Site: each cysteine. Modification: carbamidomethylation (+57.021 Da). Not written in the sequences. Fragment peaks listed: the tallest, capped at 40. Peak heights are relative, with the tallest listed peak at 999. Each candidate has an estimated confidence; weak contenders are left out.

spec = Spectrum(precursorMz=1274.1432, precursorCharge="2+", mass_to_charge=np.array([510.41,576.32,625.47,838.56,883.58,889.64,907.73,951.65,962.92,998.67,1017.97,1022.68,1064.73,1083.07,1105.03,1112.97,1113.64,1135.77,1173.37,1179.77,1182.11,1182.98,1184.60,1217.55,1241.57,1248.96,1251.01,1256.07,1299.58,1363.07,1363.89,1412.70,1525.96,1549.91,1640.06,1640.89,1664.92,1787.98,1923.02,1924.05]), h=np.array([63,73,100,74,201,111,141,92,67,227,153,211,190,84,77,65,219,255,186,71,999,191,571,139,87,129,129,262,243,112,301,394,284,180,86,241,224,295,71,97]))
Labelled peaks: 510.41 y4; 625.47 y5; 883.58 y7; 889.64 b8-H2O; 907.73 b8; 962.92 y16++; 998.67 y8; 1022.68 b9; 1083.07 y18++; 1113.64 y9; 1135.77 b10; 1173.37 y20-H2O++; 1182.11 y20++; 1184.60 y10; 1248.96 b11; 1299.58 y11; 1363.89 b12; 1412.70 y12; 1525.96 y13; 1549.91 b14; 1640.89 y14; 1664.92 b15; 1787.98 y15; 1923.02 b17; 1924.05 y16
Assignment: IAPTIQK[Label:13C(6)15N(2)]FDILDADDEEDQNLK[Label:13C(6)15N(2)] (prob. 99%)
Mods: a heavy SILAC label on K7 and a heavy SILAC label on K22
Explained intensity: 77%
Cleavages seen: 14 of 21
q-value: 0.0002
Protein: Probable DNA-directed RNA polymerase subunit delta (rpoE, A6QIX2)
Location: 91-112
Organism: Staphylococcus aureus
Precursor neutral mass: 2546.272 Da
Order not shown by the fragments: I1-A2, P3-T4, I5-Q6, Q19-K22

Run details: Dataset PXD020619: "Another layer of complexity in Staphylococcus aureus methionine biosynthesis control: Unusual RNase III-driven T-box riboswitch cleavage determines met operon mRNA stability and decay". The origin of the sample is Staphylococcus aureus subsp. aureus str. Newman. Sample details: strain: Newman; material: cells; medium: chemically defined medium without methionine; treatment: methionine addition after methionine deprivation; dose: 10 mM methionine. The digesting enzyme was trypsin. The fragment scans are low resolution (about ±0.5 m/z).